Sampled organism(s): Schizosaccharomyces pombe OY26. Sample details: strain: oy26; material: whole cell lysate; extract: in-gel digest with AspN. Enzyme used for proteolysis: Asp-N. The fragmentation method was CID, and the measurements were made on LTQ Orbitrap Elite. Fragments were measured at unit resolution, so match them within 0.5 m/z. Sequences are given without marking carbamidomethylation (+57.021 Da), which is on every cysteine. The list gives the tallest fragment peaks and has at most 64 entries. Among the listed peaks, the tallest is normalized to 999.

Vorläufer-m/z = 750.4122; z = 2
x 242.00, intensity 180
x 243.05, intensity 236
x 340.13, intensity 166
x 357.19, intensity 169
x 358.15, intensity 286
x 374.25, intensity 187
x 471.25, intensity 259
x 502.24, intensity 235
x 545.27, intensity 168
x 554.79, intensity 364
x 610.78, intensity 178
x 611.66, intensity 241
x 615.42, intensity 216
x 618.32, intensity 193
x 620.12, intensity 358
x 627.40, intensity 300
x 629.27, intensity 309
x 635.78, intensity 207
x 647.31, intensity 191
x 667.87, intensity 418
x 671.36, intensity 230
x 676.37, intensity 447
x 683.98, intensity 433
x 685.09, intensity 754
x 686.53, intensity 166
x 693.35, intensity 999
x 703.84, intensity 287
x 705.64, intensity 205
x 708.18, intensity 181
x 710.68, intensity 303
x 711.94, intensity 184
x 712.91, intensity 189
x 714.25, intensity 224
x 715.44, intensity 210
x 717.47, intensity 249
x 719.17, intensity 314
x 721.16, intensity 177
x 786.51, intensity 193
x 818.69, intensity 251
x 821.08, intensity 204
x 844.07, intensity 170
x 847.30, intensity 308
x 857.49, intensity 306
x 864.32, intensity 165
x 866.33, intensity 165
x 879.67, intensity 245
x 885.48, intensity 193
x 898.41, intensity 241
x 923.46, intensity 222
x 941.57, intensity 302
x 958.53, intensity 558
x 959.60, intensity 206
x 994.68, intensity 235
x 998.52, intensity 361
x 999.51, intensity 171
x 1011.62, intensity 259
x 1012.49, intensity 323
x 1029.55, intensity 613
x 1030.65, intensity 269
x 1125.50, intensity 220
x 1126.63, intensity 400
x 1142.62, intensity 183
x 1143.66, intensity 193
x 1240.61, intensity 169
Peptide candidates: {"DNQLATNKLKNQL": "99%"}
Formula: C63H110N20O22 | Calculated mass: 1498.8104 Da | Precursor error: -0.3 ppm | Share of listed intensity explained: 41% | Bonds covered: 11 of 12 | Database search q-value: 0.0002 | Species: Schizosaccharomyces pombe | Neutral mass: 1498.810 Da | Order not shown by the fragments: N7-K8
Peak identities:
  374.25 y3
  502.24 y4
  615.42 y5
  857.49 y7
  958.53 y8
  1029.55 y9
  1142.62 y10
  635.78 y11^2
  693.35 y12^2
  358.15 b3
  471.25 b4
  885.48 b8
  998.52 b9
  1126.63 b10
  1240.61 b11
  685.09 b12^2
  357.19 y3-NH3
  1011.62 y9-H2O
  340.13 b3-H2O
  959.60 y8+i
  999.51 b9+i
  1030.65 y9+i